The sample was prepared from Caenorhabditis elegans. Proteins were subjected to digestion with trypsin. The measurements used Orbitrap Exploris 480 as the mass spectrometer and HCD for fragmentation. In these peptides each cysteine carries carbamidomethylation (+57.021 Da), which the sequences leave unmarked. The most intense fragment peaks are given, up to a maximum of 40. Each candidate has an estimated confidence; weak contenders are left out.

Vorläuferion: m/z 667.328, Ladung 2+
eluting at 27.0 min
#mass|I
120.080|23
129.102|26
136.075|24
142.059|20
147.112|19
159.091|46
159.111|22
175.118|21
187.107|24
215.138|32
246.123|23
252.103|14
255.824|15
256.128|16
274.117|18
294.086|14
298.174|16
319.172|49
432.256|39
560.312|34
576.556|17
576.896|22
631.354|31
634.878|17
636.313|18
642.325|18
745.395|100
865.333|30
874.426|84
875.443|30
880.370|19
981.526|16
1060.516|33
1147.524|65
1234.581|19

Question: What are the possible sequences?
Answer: VSSWENAQISGR
Confidence: 0.99
Next best: n/a

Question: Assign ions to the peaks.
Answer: 159.09 immonium W, 159.11 a2, 175.12 y1, 187.11 b2, 246.12 SW-CO internal, 256.13 b3-H2O, 274.12 SW internal, 319.17 y3, 432.26 y4, 560.31 y5, 631.35 y6, 745.40 y7, 874.43 y8, 1060.52 y9, 1234.58 y11